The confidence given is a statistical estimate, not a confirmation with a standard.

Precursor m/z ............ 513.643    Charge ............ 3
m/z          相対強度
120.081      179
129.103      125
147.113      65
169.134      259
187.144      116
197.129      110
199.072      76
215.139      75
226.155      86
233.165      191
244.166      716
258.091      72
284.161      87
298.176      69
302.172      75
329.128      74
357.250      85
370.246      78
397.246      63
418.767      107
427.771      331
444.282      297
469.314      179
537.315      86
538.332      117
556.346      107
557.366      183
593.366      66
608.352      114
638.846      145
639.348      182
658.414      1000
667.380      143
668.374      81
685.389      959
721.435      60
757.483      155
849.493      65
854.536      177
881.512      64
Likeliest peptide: KQLVSEPVTISLPK [confident, 99%]
Chemical formula: C70H123N17O21
Monoisotopic mass: 1537.9079 Da
Intensity explained: 82%
Cleavages seen: 11 of 13
Precursor neutral mass: 1537.907 Da
Fragment annotation:
m/z 658.41: y6
m/z 685.39: b6
m/z 244.17: y2
m/z 427.77: y8++
m/z 444.28: y4
m/z 169.13: PV-CO internal
m/z 557.37: y5
m/z 120.08: b2-H2O++
m/z 469.31: b4
m/z 854.54: y8
m/z 757.48: y7
m/z 667.38: b6-H2O
m/z 129.10: y1-H2O
m/z 538.33: b5-H2O
m/z 187.14: TI-CO internal
m/z 197.13: PV internal
m/z 556.35: b5
m/z 418.77: y8-H2O++
m/z 284.16: TIS-H2O internal
m/z 226.16: b4-H2O++
m/z 357.25: y3
m/z 370.25: b3
m/z 215.14: TI internal
m/z 302.17: TIS internal
m/z 298.18: PVT internal
m/z 147.11: y1
m/z 881.51: b8

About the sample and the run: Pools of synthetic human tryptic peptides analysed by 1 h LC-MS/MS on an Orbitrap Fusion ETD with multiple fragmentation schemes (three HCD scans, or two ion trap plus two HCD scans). Experimental condition: run type: standard. Fragmentation technique: HCD. Origin: chemical peptide synthesis.